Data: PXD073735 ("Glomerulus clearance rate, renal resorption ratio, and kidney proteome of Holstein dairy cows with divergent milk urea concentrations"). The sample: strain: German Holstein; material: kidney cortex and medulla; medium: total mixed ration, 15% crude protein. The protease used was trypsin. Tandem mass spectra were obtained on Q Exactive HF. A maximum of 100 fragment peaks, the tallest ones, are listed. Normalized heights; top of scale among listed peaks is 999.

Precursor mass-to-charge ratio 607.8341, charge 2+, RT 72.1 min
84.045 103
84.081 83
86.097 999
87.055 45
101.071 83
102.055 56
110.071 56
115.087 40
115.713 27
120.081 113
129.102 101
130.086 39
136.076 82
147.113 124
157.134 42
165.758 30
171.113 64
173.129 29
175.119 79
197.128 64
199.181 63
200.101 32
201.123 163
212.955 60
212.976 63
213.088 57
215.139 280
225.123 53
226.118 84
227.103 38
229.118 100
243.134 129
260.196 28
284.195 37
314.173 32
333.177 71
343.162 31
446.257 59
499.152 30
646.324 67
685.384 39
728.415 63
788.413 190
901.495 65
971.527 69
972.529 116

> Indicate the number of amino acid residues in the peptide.
It has 11 residues.

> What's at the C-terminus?
Lysine, symbol K.

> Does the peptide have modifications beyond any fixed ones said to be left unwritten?
No, none to report.

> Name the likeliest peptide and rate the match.
ELAIDNIIGEK (almost certain)

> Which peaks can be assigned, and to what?
E-H2O immonium	84.045
K-NH3 immonium	84.081
L/I immonium	86.097
N immonium	87.055
a1	102.055
y1-H2O	129.102
y1-NH3	130.086
y1	147.113
int(IG)	171.113
int(ID-CO)	201.123
a2	215.139
b2-H2O	225.123
int(ID)	229.118
b2	243.134
int(IIG)	284.195
b3	314.173
y3	333.177
int(IDN)	343.162
y4	446.257
y7	788.413
y8	901.495
y9	972.529

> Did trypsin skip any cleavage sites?
Missed cleavages: none.

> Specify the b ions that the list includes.
b2 and b3.

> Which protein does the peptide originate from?
GRAM domain containing 1B (GRAMD1B, A0A3Q1LXS5), residues 548 to 558.